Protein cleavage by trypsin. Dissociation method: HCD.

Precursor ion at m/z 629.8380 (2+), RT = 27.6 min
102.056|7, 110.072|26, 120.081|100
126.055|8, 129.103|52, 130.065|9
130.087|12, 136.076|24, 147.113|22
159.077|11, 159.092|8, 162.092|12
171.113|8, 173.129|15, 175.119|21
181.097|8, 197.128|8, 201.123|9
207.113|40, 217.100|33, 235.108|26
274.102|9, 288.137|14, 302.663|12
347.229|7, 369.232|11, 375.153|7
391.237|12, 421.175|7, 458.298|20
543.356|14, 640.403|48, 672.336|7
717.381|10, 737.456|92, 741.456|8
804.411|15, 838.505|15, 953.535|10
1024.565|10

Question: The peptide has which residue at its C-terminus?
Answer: It is lysine (K).

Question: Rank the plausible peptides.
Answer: FSADTPPPVSIK
Chance of being right: 99%

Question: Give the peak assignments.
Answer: 120.081: immonium F | 129.103: y1-H2O | 130.087: y1-NH3 | 147.113: y1 | 159.077: internal SA | 173.129: internal SI-CO | 197.128: internal PV | 201.123: internal SI | 207.113: a2 | 217.100: b2-H2O | 235.108: b2 | 274.102: internal SAD | 288.137: b3-H2O | 347.229: y3 | 369.232: y7 2+ | 375.153: internal SADT | 391.237: internal PPPV | 421.175: b4 | 543.356: y5 | 640.403: y6 | 737.456: y7 | 838.505: y8 | 953.535: y9 | 1024.565: y10

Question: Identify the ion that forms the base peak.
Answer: The m/z 120.081 peak is immonium F, meaning the immonium ion of phenylalanine.

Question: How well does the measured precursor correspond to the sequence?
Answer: We calculate m/z 629.8375, so the error is +0.7 ppm.

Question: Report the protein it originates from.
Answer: Mitochondrial import inner membrane translocase subunit Tim21 (EmuJ_000070400, A0A087VXM4), residues 44 to 55.

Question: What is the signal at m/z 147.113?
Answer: The peak at m/z 147.113 is y1: the last residue (K), charge 1+.